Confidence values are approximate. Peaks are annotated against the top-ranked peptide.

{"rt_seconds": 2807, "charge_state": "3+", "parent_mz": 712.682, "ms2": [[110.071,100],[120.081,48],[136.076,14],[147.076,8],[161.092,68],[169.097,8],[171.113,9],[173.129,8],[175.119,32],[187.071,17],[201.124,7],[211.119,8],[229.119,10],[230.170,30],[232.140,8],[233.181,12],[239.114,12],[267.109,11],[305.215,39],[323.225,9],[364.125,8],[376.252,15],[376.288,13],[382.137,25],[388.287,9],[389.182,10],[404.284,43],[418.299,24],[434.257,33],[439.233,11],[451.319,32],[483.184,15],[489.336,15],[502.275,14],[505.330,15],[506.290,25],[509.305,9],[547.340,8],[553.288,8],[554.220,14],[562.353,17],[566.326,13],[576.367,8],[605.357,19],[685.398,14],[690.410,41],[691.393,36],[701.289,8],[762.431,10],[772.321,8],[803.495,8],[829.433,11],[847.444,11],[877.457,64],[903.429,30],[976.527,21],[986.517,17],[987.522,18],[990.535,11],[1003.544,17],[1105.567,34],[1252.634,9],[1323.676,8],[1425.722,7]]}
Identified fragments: {"161.092": "y(2) +AA", "404.284": "b(1) +[+304.2071]-V", "505.330": "b(2) +T", "562.353": "b(3) +G", "691.393": "b(4) +E", "762.431": "b(5) +A", "877.457": "b(6) +D", "976.527": "b(7) +V", "1105.567": "b(8) +E", "1252.634": "b(9) +F", "1323.676": "b(10) +A", "903.429": "b(14)^2", "376.288": "a(1)", "171.113": "internal-AV", "187.071": "internal-GE", "201.124": "internal-VE-CO", "211.119": "internal-TH-CO", "229.119": "internal-VE", "239.114": "internal-TH", "267.109": "internal-HE", "364.125": "internal-HED-H2O", "382.137": "internal-HED", "483.184": "internal-THED", "110.071": "immonium H", "120.081": "immonium F", "305.215": "whole tag"}
Top hit: [+304.2071]-VTGEADVEFATHEDAVAA, 99%
Modified residues: a TMTpro tag on the N-terminus | Chemical formula: C86[13C]7H143N21[15N]2O34 | Share of listed intensity explained: 55% | Cleavages seen: 12 of 17 | Peptide ends: one end was not made by the enzyme | Order not shown by the fragments: T11-D14, A15-V16

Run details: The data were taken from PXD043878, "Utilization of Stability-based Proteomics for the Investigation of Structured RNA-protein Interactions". The sample is from Homo sapiens. Sample details: strain: LNCaP; material: nuclear lysate. Cleaved with trypsin. Mass spectrometer: Orbitrap Exploris 480. Fragmentation method: HCD.